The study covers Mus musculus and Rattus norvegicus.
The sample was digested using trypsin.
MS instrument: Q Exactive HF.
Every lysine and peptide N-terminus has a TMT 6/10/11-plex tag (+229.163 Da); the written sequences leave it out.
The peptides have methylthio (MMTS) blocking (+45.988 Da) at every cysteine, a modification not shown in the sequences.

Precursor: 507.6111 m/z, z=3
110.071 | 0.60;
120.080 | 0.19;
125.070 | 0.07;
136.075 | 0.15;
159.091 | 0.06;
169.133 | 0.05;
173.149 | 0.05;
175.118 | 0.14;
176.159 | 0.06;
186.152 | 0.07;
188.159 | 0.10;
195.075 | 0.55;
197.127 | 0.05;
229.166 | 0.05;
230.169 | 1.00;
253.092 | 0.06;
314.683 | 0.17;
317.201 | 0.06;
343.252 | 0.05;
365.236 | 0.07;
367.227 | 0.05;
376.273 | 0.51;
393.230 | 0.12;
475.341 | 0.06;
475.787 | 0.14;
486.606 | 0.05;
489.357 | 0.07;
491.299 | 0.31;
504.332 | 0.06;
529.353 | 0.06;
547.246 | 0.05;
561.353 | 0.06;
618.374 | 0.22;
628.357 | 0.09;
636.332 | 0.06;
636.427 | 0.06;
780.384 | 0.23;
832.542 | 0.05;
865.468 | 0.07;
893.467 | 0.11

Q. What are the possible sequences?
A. YWGSGLHDK
Estimated confidence: secure, 99%

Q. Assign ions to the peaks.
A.
376.273	y(1)+
491.299	y(2)+
628.357	y(3)+
314.683	y(3)++
393.230	b(1)+
636.332	b(3)+
780.384	b(5)+
893.467	b(6)+
365.236	a(1)+
865.468	a(6)+
253.092	internal-HD
110.071	imm H
136.075	imm Y
159.091	imm W
230.169	whole tag

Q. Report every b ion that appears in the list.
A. b1, b3, b5 and b6.

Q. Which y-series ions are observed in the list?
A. y1, y2 and y3.